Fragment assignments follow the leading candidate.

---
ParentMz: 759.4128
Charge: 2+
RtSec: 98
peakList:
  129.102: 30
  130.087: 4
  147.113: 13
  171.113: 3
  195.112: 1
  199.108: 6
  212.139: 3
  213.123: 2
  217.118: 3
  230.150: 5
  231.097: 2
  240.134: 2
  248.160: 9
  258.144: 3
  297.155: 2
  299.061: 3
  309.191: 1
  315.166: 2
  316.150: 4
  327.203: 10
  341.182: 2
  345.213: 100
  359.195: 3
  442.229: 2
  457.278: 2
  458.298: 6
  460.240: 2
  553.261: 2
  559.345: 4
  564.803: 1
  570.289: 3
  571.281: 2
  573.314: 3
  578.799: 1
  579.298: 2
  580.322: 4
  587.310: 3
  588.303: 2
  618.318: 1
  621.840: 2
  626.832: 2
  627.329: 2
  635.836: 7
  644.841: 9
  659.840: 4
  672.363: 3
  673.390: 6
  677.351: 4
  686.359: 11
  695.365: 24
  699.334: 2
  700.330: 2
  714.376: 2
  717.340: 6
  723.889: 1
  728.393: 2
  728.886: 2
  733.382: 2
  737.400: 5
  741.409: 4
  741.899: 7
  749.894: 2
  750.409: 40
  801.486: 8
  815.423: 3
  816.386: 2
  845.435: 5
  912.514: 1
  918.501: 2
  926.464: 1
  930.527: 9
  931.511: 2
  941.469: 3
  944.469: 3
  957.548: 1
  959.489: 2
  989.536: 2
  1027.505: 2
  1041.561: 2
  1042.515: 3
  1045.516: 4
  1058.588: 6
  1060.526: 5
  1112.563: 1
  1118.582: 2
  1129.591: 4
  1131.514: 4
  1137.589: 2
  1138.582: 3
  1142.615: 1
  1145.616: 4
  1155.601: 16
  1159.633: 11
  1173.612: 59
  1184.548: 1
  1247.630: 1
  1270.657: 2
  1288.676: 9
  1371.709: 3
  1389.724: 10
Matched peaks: 147.11 -> y1+ +K, 248.16 -> y2+ +T, 345.21 -> y3+ +P, 458.30 -> y4+ +L, 559.35 -> y5+ +T, 673.39 -> y6+ +N, 801.49 -> y7+ +K, 930.53 -> y8+ +E, 1058.59 -> y9+ +Q, 1159.63 -> y10+ +T, 580.32 -> y10++, 1288.68 -> y11+ +E, 644.84 -> y11++, 1389.72 -> y12+ +T, 695.37 -> y12++, 230.15 -> b2+ +KT, 359.20 -> b3+ +E, 460.24 -> b4+ +T, 588.30 -> b5+ +Q, 717.34 -> b6+ +E, 845.44 -> b7+ +K, 959.49 -> b8+ +N, 1060.53 -> b9+ +T, 1173.61 -> b10+ +L, 587.31 -> b10++, 1270.66 -> b11+ +P, 635.84 -> b11++, 1371.71 -> b12+ +T, 686.36 -> b12++, 129.10 -> y1-H2O+, 130.09 -> y1-NH3+, 327.20 -> y3-H2O+, 912.51 -> y8-H2O+, 1041.56 -> y9-NH3+, 1142.62 -> y10-NH3+, 212.14 -> b2-H2O+, 213.12 -> b2-NH3+, 341.18 -> b3-H2O+, 442.23 -> b4-H2O+, 570.29 -> b5-H2O+, 699.33 -> b6-H2O+, 941.47 -> b8-H2O+, 1042.52 -> b9-H2O+, 1155.60 -> b10-H2O+, 578.80 -> b10-NH3++, 626.83 -> b11-H2O++, 677.35 -> b12-H2O++, 1145.62 -> a10+, 750.41 -> prec-H2O++, 171.11 -> int PT-CO, 199.11 -> int PT, 231.10 -> int TE, 240.13 -> int EK-H2O, 258.14 -> int EK, 457.28 -> int KNTL, 579.30 -> b10-NH3++ isotope, 627.33 -> b11-H2O++ isotope
Sequence: KTETQEKNTLPTK
Confidence: secure
Bond coverage: 12 of 12
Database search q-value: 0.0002
Measured neutral mass: 1516.811 Da

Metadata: The protease here was trypsin. MS2 fragmentation method: HCD.